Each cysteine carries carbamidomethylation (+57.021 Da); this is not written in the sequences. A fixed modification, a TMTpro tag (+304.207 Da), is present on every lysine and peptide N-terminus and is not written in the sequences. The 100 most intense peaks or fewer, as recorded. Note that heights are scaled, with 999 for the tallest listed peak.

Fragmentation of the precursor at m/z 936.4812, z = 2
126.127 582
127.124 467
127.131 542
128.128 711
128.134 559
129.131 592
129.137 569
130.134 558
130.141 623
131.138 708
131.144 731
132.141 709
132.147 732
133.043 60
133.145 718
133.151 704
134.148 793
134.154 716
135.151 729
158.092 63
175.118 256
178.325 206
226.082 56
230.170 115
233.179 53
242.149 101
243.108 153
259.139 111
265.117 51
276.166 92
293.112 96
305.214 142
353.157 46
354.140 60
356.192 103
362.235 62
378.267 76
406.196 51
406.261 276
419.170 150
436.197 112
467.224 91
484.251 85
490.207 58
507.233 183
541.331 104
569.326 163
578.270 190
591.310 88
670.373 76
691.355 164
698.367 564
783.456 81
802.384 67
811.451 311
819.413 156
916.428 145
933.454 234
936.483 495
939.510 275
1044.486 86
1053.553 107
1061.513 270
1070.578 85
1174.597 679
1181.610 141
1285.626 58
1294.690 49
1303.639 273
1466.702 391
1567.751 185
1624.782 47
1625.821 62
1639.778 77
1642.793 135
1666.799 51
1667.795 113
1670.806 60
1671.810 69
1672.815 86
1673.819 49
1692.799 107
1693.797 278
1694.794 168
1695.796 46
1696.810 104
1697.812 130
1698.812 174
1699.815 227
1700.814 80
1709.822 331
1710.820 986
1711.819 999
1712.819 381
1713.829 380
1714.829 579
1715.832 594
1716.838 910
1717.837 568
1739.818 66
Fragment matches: 126.13 [tag reporter], 127.12 [tag reporter], 127.13 [tag reporter], 128.13 [tag reporter], 128.13 [tag reporter], 129.13 [tag reporter], 129.14 [tag reporter], 130.13 [tag reporter], 130.14 [tag reporter], 131.14 [tag reporter], 131.14 [tag reporter], 132.14 [tag reporter], 132.15 [tag reporter], 133.04 [C(cam) immonium], 133.15 [tag reporter], 133.15 [tag reporter], 134.15 [tag reporter], 134.15 [tag reporter], 135.15 [tag reporter], 158.09 [y1-NH3], 175.12 [y1], 242.15 [int(LQ)], 243.11 [int(QN)], 259.14 [y2-NH3], 265.12 [int(YE-CO)], 276.17 [y2], 293.11 [int(YE)], 305.21 [intact tag], 356.19 [int(LQN)], 378.27 [a1], 406.20 [int(YEL)], 406.26 [b1], 419.17 [y3-NH3], 436.20 [y3], 484.25 [int(LQNQ)], 490.21 [y4-NH3], 507.23 [y4], 541.33 [a2], 569.33 [b2], 578.27 [y5], 670.37 [a3], 691.36 [y6], 698.37 [b3], 783.46 [a4], 802.38 [y7-NH3], 811.45 [b4], 819.41 [y7], 916.43 [y8-NH3], 933.45 [y8], 936.48 [p(2+)], 939.51 [b5], 1044.49 [y9-NH3], 1053.55 [b6], 1061.51 [y9], 1174.60 [y10], 1181.61 [b7], 1285.63 [y11-H2O], 1294.69 [b8], 1303.64 [y11], 1466.70 [y12]
Putative peptide: TYELQNQLAACTR
Confidence in the match: 99%
Formula: C73[13C]7H131N21[15N]2O26S
Intensity explained: 68%
Bond coverage: 12 of 12
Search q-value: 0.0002
Taxon: Homo sapiens
Residues whose order the peaks leave open: none

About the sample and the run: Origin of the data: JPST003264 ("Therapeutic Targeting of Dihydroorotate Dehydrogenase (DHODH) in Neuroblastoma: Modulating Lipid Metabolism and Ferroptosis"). Sample organism: Homo sapiens. The study tests whether the multi-kinase inhibitor Regorafenib acts through DHODH inhibition in neuroblastoma. Proteomes of SK-N-BE(2)C cells treated with Regorafenib or DMSO were compared with DHODH shRNA knockdown and LacZ control cells, three biological replicates each. All samples were multiplexed in one TMTpro 18-plex set and fractionated. Experimental condition: strain: SK-N-BE(2)C; material: cells; medium: DMEM with 10% fetal bovine serum; mixed conditions: Regorafenib vs DMSO vehicle, DHODH shRNA knockdown vs LacZ control; fraction: fraction 7. Proteolysis: trypsin. For these measurements the instrument was Orbitrap Fusion Lumos and fragmentation was done by HCD.